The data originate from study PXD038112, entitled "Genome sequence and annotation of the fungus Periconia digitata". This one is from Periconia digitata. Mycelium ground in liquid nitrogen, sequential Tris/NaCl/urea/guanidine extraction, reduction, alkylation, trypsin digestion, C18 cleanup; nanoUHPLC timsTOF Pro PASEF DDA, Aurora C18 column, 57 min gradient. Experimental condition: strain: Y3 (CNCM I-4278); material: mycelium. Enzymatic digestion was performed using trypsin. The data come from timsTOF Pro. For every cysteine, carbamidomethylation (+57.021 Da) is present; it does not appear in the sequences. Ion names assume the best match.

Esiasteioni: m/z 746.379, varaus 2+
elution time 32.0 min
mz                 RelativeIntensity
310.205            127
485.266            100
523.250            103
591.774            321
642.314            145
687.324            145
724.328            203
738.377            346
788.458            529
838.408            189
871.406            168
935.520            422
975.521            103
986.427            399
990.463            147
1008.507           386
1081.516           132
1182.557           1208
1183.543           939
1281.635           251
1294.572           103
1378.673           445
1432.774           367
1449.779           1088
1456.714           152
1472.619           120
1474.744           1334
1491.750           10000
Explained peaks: [(724.328, "y6"), (871.406, "y7"), (986.427, "y8"), (1182.557, "y10"), (591.774, "y10(2+)"), (1281.635, "y11"), (1378.673, "y12"), (1491.750, "prec")]
Leading candidate: IPVPVDFTNYNGR
Estimated confidence: strong, 90%
Bonds covered: 6 of 12
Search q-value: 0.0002
Organism: Periconia digitata
Measured neutral mass: 1490.743 Da